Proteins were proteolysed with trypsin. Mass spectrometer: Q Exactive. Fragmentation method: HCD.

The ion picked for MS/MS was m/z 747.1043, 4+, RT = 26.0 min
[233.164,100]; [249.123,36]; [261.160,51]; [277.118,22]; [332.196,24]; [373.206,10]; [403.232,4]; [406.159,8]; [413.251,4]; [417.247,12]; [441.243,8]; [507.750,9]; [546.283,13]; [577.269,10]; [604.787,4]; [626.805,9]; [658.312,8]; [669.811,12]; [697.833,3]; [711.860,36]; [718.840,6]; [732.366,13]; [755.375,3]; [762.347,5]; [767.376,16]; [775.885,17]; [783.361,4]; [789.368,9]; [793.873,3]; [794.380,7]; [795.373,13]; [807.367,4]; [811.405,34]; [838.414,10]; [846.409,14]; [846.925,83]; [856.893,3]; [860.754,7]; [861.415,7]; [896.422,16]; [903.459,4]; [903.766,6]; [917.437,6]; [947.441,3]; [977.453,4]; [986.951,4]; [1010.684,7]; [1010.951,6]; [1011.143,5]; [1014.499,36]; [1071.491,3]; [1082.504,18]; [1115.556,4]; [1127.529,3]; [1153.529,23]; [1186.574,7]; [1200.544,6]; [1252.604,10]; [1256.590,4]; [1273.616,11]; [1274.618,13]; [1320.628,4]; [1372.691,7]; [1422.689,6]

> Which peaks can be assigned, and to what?
417.247	y3+
546.283	y4+
732.366	y5+
846.409	y6+
917.437	y7+
1014.499	y8+
507.750	y8++
1115.556	y9+
1186.574	y10+
1273.616	y11+
1372.691	y12+
755.375	y13++
860.754	y22+++
903.766	y23+++
277.118	b2+
406.159	b3+
807.367	b13++
856.893	b14++
1127.529	b20++
1256.590	y11-NH3+
903.459	y16-H2O++
977.453	b17-H2O++
249.123	a2+
1274.618	y11+ isotope

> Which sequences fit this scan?
FEEWDAMRPQSVHVSATPANWELER (99%)

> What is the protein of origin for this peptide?
UvrABC system protein B (uvrB, A0A0H3CCA9), residues 421 to 445.